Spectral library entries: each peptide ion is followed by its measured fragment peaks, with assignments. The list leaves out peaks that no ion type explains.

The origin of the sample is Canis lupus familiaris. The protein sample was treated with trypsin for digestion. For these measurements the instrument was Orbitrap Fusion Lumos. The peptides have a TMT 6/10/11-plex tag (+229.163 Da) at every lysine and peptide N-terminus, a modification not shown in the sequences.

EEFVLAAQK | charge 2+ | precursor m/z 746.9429
<peaks>
120.081, 7 (immonium F)
230.171, 100 (tag ion)
331.219, 17 (a1)
359.213, 24 (b1)
376.276, 48 (y1)
460.262, 11 (a2)
488.257, 28 (b2)
504.337, 18 (y2)
575.375, 19 (y3)
607.331, 10 (a3)
635.327, 32 (b3)
646.412, 23 (y4)
734.396, 25 (b4)
759.498, 14 (y5)
847.483, 20 (b5)
858.573, 7 (y6)
918.522, 13 (b6)
</peaks>
P(correct): 99%

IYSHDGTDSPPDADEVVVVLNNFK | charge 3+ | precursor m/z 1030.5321
<peaks>
171.149, 9 (int(VV-CO))
199.145, 8 (int(VV))
230.170, 41 (tag ion)
310.140, 20 (int(PPD))
315.259, 7 (a1)
343.254, 13 (b1)
376.276, 41 (y1)
381.177, 12 (int(PPDA))
399.151, 10 (int(PDAD))
423.221, 14 (b5²⁺)
496.204, 43 (int(PPDAD))
506.317, 12 (b2)
523.344, 27 (y2)
528.195, 7 (int(PDADE))
550.761, 7 (b8-H2O²⁺)
559.770, 24 (b8²⁺)
593.350, 20 (b3)
594.282, 28 (b9-H2O²⁺)
603.286, 13 (b9²⁺)
620.363, 7 (y3-NH3)
625.247, 37 (int(PPDADE))
637.387, 20 (y3)
642.807, 31 (b10-H2O²⁺)
651.813, 42 (b10²⁺)
730.409, 20 (b4)
734.404, 16 (y4-NH3)
748.848, 8 (b12-H2O²⁺)
751.430, 58 (y4)
841.878, 11 (b14-H2O²⁺)
845.436, 39 (b5)
847.488, 8 (y5-NH3)
864.515, 64 (y5)
902.461, 7 (b6)
906.401, 24 (b15-H2O²⁺)
946.559, 8 (y6-NH3)
963.584, 54 (y6)
1003.510, 7 (b7)
1062.654, 33 (y7)
1100.519, 10 (b8-H2O)
1118.530, 69 (b8)
1161.721, 27 (y8)
1177.567, 16 (a9)
1187.556, 29 (b9-H2O)
1205.566, 67 (b9)
1260.780, 8 (y9)
1514.697, 37 (b12)
1700.762, 48 (b14)
1829.806, 100 (b15)
1928.876, 25 (b16)
</peaks>
P(correct): 99%